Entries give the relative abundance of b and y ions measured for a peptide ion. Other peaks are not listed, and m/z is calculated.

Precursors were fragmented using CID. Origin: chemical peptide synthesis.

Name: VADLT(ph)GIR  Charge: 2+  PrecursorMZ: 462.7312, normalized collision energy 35
171.1128	27	b2
175.1190	12	y1
263.6229	2	y4^2
286.1397	12	b3
288.2030	2	y2
345.2245	14	y3
377.6784	12	y6^2
399.2238	8	b4
526.2385	13	y4
580.2378	3	b5
637.2593	2	b6
639.3226	13	y5
750.3433	7	b7
754.3495	100	y6
825.3866	19	y7

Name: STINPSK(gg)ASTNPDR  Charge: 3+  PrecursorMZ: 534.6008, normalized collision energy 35
175.1190	2	y1
189.0870	8	b2
302.1711	5	b3
345.1643	2	y6^2
380.6828	2	y7^2
387.1987	29	y3
416.2140	22	b4
421.7220	3	b7^2
457.2405	9	b8^2
501.2416	27	y4
501.7518	8	y8^2
513.2667	3	b5
545.2678	3	y9^2
551.2804	2	b10^2
593.7942	77	y10^2
600.2988	4	b6
602.2892	19	y5
608.3018	5	b11^2
650.8157	85	y11^2
689.3213	19	y6
707.3577	100	y12^2
714.3417	1	b13^2
757.8815	1	y13^2
760.3584	8	y7
842.4366	1	b7
913.4738	3	b8

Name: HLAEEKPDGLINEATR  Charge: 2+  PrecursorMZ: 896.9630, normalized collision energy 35
251.1503	1	b2
322.1874	3	b3
347.2037	3	y3
451.2299	8	b4
476.2463	1	y4
494.7565	2	y9^2
545.7800	2	b10^2
580.2725	25	b5
590.2892	7	y5
607.3304	2	y11^2
659.3435	1	b12^2
671.8517	3	y12^2
703.3734	6	y6
708.3675	35	b6
723.8648	3	b13^2
736.3730	2	y13^2
771.8915	25	y14^2
805.4203	2	b7
809.9072	1	b15^2
816.4574	3	y7
828.4336	12	y15^2
873.4789	54	y8
920.4472	22	b8
977.4687	2	b9
988.5058	4	y9
1085.5586	100	y10
1090.5527	2	b10
1203.6368	4	b11
1213.6536	17	y11
1317.6797	3	b12
1342.6962	11	y12
1446.7223	2	b13
1471.7388	9	y13
1517.7594	1	b14
1542.7759	16	y14
1618.8071	1	b15

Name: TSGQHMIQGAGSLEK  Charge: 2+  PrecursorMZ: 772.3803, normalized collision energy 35
276.1554	12	y2
331.1794	1	y7^2
374.1670	7	b4
389.2395	8	y3
470.7189	1	b9^2
476.2715	11	y4
506.2375	2	b10^2
511.2259	30	b5
517.2710	2	y10^2
533.2930	34	y5
578.2642	2	b12^2
585.8004	46	y11^2
604.3301	14	y6
634.8062	4	b13^2
642.2664	62	b6
649.8297	4	y12^2
661.3515	85	y7
678.3405	66	y13^2
699.3275	11	b14^2
721.8564	21	y14^2
755.3505	91	b7
789.4101	37	y8
883.4091	45	b8
902.4942	100	y9
940.4305	8	b9
1011.4677	39	b10
1033.5347	87	y10
1068.4891	10	b11
1155.5211	7	b12
1170.5936	52	y11
1268.6052	12	b13
1355.6736	3	y13
1397.6478	23	b14

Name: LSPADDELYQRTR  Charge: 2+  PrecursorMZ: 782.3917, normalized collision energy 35
276.1666	3	y2
418.7405	11	y6^2
432.2677	2	y3
483.2618	100	y7^2
484.2402	3	b5
540.7753	97	y8^2
560.3263	4	y4
598.2888	10	y9^2
599.2672	3	b6
633.8073	3	y10^2
682.3337	63	y11^2
695.3359	2	b12^2
723.3896	5	y5
725.8497	7	y12^2
728.3098	3	b7
836.4737	10	y6
965.5163	17	y7
1080.5432	3	y8
1288.6168	4	b11
1389.6644	6	b12

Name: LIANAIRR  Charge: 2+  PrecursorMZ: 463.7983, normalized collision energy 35
175.1190	67	y1
227.1754	47	b2
298.2125	13	b3
315.1957	17	y5^2
331.2201	10	y2
350.7143	60	y6^2
407.2563	47	y7^2
412.2554	13	b4
444.3041	17	y3
483.2926	13	b5
515.3412	13	y4
629.3842	20	y5
700.4213	53	y6
752.4777	100	b7

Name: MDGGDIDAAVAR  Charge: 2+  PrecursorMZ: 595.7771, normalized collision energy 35
175.1190	6	y1
246.1561	21	y2
247.0747	23	b2
304.0962	8	b3
345.2245	30	y3
358.2085	1	y7^2
361.1176	5	b4
415.7220	2	y8^2
416.2616	27	y4
444.2327	2	y9^2
472.7434	6	y10^2
476.1446	32	b5
487.2987	56	y5
530.2569	17	y11^2
589.2286	4	b6
602.3256	100	y6
704.2556	16	b7
715.4097	64	y7
775.2927	10	b8
830.4366	26	y8
846.3298	10	b9
887.4581	15	y9
944.4796	86	y10
945.3982	40	b10
1016.4354	6	b11
1059.5065	32	y11

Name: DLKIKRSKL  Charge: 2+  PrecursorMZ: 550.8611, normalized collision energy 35
347.2289	1	y3
357.2133	3	b3
372.7581	2	y6^2
436.8056	40	y7^2
470.2973	11	b4
485.3138	78	b8^2
493.3477	100	y8^2
503.3300	7	y4
631.4250	22	y5
744.5090	28	y6
754.4934	3	b6
841.5254	2	b7
872.6040	4	y7

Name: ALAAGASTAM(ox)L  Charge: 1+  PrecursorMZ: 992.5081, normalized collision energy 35
279.1373	2	y2
350.1744	4	y3
384.2242	3	b5
451.2221	7	y4
455.2613	16	b6
538.2542	39	y5
542.2933	17	b7
609.2913	19	y6
643.3409	24	b8
666.3127	46	y7
714.3781	60	b9
737.3498	77	y8
808.3869	62	y9
861.4135	100	b10
921.4710	2	y10

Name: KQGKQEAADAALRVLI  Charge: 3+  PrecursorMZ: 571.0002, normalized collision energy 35
245.1860	4	y2
257.1608	3	b2
314.1823	3	b3
350.1928	3	b6^2
378.2605	3	y7^2
385.7114	12	b7^2
421.2299	25	b8^2
442.2773	6	b4
471.2926	4	y9^2
478.7434	57	b9^2
500.3555	24	y4
514.2620	22	b10^2
549.7805	31	b11^2
606.3226	13	b12^2
613.4396	47	y5
684.4767	78	y6
699.3784	7	b6
727.9199	13	y14^2
733.9073	94	b14^2
755.5138	44	y7
770.4155	6	b7
790.4493	100	b15^2
791.9492	51	y15^2
841.4526	6	b8
870.5407	35	y8
941.5778	18	y9
956.4796	4	b9
1012.6149	4	y10

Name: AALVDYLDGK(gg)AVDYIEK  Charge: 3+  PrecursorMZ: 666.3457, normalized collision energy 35
256.1656	16	b3
276.1554	1	y2
355.2340	12	b4
389.2395	2	y3
419.2213	1	y7^2
470.2609	5	b5
540.2902	4	y8^2
552.3028	6	y4
568.8010	15	y9^2
580.8010	5	b10^2
616.3195	4	b11^2
626.3144	11	y10^2
633.3243	10	b6
682.8564	5	y11^2
723.3672	2	b13^2
746.4083	7	b7
764.3881	30	y12^2
766.3981	15	y6
821.9016	100	y13^2
837.4352	17	y7
861.4352	6	b8
871.4358	65	y14^2
925.9622	2	b16^2
927.9778	55	y15^2
963.4964	3	y16^2
1136.5946	2	y9